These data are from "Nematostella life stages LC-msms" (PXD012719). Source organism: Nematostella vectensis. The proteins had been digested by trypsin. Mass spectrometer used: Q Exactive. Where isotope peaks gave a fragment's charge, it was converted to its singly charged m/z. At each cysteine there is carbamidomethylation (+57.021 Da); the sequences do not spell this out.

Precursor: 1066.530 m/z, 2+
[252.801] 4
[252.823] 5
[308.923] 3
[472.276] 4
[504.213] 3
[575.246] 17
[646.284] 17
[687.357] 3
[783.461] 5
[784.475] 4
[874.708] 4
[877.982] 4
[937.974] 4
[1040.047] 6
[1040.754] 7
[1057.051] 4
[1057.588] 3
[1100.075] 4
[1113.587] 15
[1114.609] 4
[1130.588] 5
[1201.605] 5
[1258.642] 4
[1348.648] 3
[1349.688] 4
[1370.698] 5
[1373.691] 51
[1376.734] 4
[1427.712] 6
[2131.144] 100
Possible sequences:
- [Carbamyl]-TDPFAALPPSSMNLDAWKK (prob. 40%)
Fragment ions:
- 504.213: b4
- 575.246: b5
- 646.284: b6
- 687.357: y12^2+
- 1258.642: y11-18
- 1373.691: y12